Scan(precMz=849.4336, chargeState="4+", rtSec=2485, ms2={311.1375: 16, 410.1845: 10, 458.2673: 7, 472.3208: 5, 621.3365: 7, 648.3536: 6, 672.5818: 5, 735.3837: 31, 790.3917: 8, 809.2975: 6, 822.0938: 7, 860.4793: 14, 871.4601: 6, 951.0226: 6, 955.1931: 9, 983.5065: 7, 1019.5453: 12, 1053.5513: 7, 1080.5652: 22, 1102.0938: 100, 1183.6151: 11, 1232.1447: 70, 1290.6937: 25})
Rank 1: FYVLDM[Oxidation]FPYPSGAGLHVGHPLGYTATDILAR
Estimated probability: 0.90
Runners-up: none close
PTMs: oxidation on M6
Chemical formula: C159H232N38O43S
Calculated mass: 3393.6856 Da
Bonds covered: 9 of 30
Observed mass: 3393.705 Da
Annotation: 311.14 b2, 472.32 y4, 860.48 y8, 1053.55 y21++, 1080.57 y10, 1102.09 y22++, 1183.62 y23++, 1232.14 y24++, 1290.69 y12

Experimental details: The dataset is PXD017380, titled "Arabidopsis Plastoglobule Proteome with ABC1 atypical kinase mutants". Sample source (organism): Arabidopsis thaliana. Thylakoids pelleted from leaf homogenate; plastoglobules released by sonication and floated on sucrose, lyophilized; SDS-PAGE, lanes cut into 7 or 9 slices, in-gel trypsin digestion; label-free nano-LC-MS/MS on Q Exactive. The sample: strain: Col-0; time: 2.5 weeks growth; medium: soil, 16 hour photoperiod. Protease for the digest: trypsin. What were the spectra measured on? Q Exactive.